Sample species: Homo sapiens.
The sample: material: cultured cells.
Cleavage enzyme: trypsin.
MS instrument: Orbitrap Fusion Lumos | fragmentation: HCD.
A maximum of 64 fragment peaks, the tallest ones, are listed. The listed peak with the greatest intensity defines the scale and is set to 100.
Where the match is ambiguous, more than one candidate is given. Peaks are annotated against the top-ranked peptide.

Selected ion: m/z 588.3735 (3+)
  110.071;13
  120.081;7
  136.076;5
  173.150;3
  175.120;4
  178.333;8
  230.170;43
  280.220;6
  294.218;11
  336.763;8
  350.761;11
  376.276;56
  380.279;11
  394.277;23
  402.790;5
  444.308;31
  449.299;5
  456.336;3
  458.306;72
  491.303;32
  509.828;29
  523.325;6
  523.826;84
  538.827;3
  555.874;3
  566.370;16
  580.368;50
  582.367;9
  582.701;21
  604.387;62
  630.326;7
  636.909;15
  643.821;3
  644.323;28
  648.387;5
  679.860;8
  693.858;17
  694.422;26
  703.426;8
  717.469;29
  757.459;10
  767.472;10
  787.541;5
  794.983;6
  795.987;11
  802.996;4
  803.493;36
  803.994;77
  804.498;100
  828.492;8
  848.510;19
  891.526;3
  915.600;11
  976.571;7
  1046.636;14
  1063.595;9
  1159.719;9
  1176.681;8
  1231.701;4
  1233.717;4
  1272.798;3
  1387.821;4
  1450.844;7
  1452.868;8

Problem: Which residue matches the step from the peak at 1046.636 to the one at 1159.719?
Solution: The gap amounts to 113.083; the matching residue is leucine or isoleucine (L/I) at residue mass 113.084.

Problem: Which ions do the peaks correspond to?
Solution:
- 376.276: y(1)+ +K[TMT6plex]
- 491.303: y(2)+ +D
- 604.387: y(3)+ +L
- 717.469: y(4)+ +I
- 848.510: y(5)+ +M
- 976.571: y(6)+ +Q
- 1063.595: y(7)+ +S
- 1176.681: y(8)+ +L
- 294.218: b(1)++ +[TMT6plex]-K[TMT6plex]
- 350.761: b(2)++ +L
- 787.541: b(3)+ +S
- 394.277: b(3)++
- 915.600: b(4)+ +Q
- 458.306: b(4)++
- 1046.636: b(5)+ +M
- 523.826: b(5)++
- 1159.719: b(6)+ +I
- 580.368: b(6)++
- 1272.798: b(7)+ +L
- 636.909: b(7)++
- 1387.821: b(8)+ +D
- 694.422: b(8)++
- 449.299: b(4)-H2O++
- 582.367: prec-H2O+++
- 582.701: prec-NH3+++
- 230.170: cleaved tag

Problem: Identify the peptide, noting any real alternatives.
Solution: [TMT6plex]-K[TMT6plex]LSQMILDK[TMT6plex], 99%

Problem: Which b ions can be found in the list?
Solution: b1, b2, b3, b4, b5, b6, b7 and b8.